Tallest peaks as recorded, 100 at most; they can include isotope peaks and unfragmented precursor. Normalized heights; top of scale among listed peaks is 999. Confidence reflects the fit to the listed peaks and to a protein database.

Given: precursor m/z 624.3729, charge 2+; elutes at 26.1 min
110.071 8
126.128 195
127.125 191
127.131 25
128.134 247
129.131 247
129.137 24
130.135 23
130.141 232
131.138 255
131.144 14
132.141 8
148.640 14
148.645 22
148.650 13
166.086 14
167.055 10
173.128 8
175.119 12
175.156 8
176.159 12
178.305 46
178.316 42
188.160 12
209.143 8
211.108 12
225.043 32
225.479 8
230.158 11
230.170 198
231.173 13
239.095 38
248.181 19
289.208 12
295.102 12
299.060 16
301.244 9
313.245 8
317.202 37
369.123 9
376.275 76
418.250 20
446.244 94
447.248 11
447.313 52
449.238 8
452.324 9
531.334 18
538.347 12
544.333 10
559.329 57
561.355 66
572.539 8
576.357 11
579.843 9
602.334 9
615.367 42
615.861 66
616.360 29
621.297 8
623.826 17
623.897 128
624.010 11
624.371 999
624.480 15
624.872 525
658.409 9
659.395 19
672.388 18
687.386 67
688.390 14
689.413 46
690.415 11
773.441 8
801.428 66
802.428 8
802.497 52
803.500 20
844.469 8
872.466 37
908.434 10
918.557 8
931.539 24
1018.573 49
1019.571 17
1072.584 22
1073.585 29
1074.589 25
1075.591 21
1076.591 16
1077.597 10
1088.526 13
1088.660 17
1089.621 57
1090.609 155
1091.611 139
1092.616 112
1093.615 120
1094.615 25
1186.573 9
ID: (+229.16)-SEIQNAK(+229.16)
Confidence: probable, 90%
Competing matches: (+229.16)-SELQNAK(+229.16) (unlikely, 5%)
The sequence fits with Ile and with Leu.
PTMs: a TMT 6/10/11-plex tag on the N-terminus and a TMT 6/10/11-plex tag on K7
Elemental formula: C48[13C]8H96N12[15N]2O17
Calculated monoisotopic mass: 1246.7287 Da
Error: +2.0 ppm
Matched intensity: 73%
Peak identities, taking the likeliest candidate: tag reporter (126.128), tag reporter (127.125), tag reporter (127.131), tag reporter (128.134), tag reporter (129.131), tag reporter (129.137), tag reporter (130.135), tag reporter (130.141), tag reporter (131.138), tag reporter (131.144), tag reporter M+1 (132.141), intact tag (230.170), intact tag M+1 (231.173), a1 (289.208), b1 (317.202), y1 (376.275), a2 (418.250), b2 (446.244), b2 M+1 (447.248), y2 (447.313), a3 (531.334), y3-NH3 (544.333), b3 (559.329), y3 (561.355), prec-H2O++ (615.367), prec-NH3++ (615.861), prec-NH3++ M+1 (616.360), prec++ (624.371), prec++ M+1 (624.872), a4 (659.395), y4-NH3 (672.388), b4 (687.386), b4 M+1 (688.390), y4 (689.413), y4 M+1 (690.415), b5 (801.428), b5 M+1 (802.428), y5 (802.497), y5 M+1 (803.500), a6 (844.469), b6 (872.466), y6 (931.539)

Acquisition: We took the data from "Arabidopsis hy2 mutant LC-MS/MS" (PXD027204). The biological material was derived from Arabidopsis thaliana. Conditions of this sample: strain: Col-4; material: seedlings; genotype: wild type; medium: half-strength Murashige and Skoog, 1% sucrose, agar; fraction: 5. The digesting enzyme was trypsin. Peptides were fragmented with HCD and the spectra were recorded on Orbitrap Fusion Lumos.